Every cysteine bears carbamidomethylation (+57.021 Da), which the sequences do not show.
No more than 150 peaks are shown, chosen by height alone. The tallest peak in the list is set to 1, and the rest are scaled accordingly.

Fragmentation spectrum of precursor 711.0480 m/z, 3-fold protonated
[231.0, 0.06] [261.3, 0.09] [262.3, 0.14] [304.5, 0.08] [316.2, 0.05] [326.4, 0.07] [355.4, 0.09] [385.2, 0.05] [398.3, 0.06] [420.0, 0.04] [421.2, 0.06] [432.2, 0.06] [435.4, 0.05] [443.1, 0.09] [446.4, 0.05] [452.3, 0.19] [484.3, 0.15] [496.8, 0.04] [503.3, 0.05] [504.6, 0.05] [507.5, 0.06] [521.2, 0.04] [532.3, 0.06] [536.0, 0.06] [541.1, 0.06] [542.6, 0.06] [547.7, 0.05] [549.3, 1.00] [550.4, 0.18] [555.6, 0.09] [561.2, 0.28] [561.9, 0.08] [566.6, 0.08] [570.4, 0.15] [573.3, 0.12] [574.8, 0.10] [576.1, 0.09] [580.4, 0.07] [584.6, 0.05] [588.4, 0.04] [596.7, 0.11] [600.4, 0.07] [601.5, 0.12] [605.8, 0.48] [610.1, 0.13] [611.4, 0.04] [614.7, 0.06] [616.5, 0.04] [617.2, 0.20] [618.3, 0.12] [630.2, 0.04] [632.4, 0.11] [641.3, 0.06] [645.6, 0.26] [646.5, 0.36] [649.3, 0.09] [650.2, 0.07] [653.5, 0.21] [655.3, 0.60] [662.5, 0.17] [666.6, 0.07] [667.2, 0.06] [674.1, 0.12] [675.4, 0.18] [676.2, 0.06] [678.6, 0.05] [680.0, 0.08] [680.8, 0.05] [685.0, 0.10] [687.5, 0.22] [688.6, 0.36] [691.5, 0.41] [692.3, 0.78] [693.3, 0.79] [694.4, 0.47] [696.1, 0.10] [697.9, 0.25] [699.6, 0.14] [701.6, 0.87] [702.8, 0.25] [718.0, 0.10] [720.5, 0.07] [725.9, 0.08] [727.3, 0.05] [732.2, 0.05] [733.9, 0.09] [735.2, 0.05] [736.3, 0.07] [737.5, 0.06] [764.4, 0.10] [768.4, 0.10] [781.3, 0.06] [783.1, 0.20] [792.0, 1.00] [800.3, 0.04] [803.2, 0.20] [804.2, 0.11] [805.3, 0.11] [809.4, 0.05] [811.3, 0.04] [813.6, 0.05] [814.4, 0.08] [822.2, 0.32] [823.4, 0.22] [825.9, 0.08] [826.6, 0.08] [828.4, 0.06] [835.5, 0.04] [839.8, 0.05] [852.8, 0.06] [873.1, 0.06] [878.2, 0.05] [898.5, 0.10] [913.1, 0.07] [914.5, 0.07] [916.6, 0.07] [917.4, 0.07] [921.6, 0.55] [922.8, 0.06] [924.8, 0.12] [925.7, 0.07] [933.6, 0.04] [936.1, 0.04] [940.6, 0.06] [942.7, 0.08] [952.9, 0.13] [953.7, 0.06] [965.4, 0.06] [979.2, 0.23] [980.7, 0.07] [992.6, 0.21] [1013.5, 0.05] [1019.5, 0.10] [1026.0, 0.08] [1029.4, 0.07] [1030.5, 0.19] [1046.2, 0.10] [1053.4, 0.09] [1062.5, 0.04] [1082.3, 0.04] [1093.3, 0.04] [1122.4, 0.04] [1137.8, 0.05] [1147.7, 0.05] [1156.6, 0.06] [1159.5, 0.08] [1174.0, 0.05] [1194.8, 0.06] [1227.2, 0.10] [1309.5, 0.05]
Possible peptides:
1. SPTVVKGVAGGSVAVLCPYNR [0.99]
Mods: only the fixed ones
Molecular formula: C93H155N27O28S
Mass error: -1.6 ppm
Backbone bonds with an ion: 10 of 20
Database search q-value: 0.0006
Protein match: Polymeric immunoglobulin receptor (PIGR, P01833)
Protein positions: 355-375
Protein's organism: Homo sapiens
Precursor neutral mass: 2130.122 Da
Order not shown by the fragments: S1-V4, K6-V8, A9-V13, Y19-N20
Annotated peaks:
- 355.4: y5++
- 385.2: b4+
- 452.3: y3+
- 484.3: b5+
- 549.3: y4+
- 550.4: y4+ M+1
- 570.4: b13++
- 605.8: b14++
- 646.5: b15-H2O++ or y12++
- 655.3: b15++
- 692.3: y5-NH3+
- 768.4: b8+
- 783.1: b17-H2O++
- 792.0: b17++
- 822.2: y6+
- 921.6: y7+
- 922.8: y7+ M+1
- 979.2: b20++
- 992.6: y8+

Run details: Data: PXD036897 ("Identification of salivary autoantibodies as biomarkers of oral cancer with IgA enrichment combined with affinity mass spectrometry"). The sample derives from Homo sapiens. Conditions of this sample: run type: fraction series; strain: OECM-1 and SCC4 cell lysate (mixed); material: antigens immunoprecipitated with salivary IgA; treatment: pull-down with pooled salivary IgA (peptide M beads); extract: SDS-PAGE in-gel tryptic digest; fraction: gel slice 04. The digest was prepared with trypsin. Measured on LTQ Orbitrap XL (CID). Fragment tolerance: 0.5 m/z.